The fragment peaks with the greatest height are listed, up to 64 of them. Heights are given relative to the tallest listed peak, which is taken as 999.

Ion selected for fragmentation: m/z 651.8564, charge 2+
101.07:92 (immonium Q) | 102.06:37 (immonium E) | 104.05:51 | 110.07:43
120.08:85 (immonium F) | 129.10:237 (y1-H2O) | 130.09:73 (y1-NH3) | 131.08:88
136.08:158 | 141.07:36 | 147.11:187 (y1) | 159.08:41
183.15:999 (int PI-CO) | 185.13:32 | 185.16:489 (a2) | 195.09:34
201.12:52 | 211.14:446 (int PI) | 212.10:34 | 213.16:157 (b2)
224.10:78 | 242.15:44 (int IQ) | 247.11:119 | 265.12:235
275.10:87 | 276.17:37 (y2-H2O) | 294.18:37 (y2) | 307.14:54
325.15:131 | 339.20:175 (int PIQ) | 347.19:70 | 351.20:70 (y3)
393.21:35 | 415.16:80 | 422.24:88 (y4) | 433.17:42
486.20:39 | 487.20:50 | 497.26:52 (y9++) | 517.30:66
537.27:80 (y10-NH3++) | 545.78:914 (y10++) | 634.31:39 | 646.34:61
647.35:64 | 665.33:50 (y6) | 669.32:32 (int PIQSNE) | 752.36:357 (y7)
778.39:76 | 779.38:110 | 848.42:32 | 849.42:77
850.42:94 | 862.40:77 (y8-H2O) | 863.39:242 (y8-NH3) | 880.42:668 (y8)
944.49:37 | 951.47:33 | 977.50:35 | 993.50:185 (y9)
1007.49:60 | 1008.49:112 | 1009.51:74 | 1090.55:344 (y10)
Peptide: LVPIQSNEAGFK (confident)
Calculated monoisotopic mass: 1301.6980 Da | Mass error: +0.2 ppm | Bond coverage: 9 of 11 | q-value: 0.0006 | Source protein: 40S ribosomal protein S4 (GL50803_0011359, A8BFE3) | Protein positions: 111-122 | Neutral mass: 1301.698 Da | Peptide ends: one end was not made by the enzyme

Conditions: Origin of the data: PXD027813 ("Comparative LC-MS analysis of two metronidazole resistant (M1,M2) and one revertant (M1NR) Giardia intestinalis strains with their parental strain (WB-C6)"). Source species: Giardia lamblia ATCC 50803. Conditions of this sample: material: trophozoite cells; medium: TYI-S-33; strain: WB-C6; genotype: parental, metronidazole sensitive. The proteins had been digested by trypsin. The measurements used Q Exactive Plus as the mass spectrometer and HCD for fragmentation.